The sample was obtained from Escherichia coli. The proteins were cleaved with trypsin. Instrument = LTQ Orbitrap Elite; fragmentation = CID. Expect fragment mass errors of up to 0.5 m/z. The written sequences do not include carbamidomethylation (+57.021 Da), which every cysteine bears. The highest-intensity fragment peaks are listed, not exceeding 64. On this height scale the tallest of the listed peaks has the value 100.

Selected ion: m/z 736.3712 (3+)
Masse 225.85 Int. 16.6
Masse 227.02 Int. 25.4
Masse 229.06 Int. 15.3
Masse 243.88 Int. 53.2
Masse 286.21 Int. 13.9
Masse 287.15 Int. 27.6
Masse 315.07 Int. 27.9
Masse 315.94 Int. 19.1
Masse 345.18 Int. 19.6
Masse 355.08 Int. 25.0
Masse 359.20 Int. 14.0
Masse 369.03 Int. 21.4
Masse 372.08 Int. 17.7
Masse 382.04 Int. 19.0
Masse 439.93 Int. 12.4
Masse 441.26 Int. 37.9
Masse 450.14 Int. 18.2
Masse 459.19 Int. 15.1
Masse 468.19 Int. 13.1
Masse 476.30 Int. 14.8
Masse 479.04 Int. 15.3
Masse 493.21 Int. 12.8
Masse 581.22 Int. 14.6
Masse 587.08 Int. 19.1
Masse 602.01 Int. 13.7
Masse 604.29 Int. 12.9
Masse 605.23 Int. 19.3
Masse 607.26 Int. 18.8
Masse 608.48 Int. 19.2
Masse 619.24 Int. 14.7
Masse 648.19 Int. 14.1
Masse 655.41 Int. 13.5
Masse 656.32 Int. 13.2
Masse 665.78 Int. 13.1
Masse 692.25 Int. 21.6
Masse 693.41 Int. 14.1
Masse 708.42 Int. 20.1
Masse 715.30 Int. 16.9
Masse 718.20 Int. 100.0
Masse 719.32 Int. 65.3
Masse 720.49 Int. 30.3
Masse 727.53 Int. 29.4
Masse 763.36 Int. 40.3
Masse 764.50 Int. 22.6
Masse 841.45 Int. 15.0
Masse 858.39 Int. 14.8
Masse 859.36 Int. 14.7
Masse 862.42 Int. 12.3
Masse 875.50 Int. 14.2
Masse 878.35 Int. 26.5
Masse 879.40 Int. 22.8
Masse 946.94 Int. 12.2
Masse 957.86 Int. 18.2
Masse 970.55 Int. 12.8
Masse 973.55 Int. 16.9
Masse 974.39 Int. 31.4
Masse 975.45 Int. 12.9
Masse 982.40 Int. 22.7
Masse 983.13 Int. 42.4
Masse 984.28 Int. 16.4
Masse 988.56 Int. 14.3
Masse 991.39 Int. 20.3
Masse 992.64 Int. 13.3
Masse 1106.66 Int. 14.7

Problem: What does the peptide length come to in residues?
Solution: It has 20 residues.

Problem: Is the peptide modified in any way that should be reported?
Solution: Yes - oxidation on M9.

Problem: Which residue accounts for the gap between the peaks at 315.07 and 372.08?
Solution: Gap 57.01: glycine (G), residue mass 57.02.

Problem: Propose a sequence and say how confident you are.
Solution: {"DQAGIDKIM(+15.99)IDLDGTENKSK": 0.99}

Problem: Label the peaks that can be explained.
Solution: 227.02 (b2-NH3) | 243.88 (b2) | 287.15 (a3) | 315.07 (b3) | 345.18 (y3-NH3) | 355.08 (b4-NH3) | 372.08 (b4) | 459.19 (y4-NH3) | 476.30 (y4) | 605.23 (y5) | 665.78 (b12 2+) | 763.36 (y7) | 764.50 (y7 isotope) | 841.45 (b8) | 878.35 (y8) | 946.94 (y17 2+) | 974.39 (y9-NH3) | 975.45 (y9-NH3 isotope) | 982.40 (y18 2+) | 991.39 (y9)

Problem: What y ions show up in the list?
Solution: y4, y5, y7, y8, y9, y17 and y18.

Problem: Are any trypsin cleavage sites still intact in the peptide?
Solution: 2 missed: after K7 and K18.

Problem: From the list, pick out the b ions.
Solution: b2, b3, b4, b8 and b12.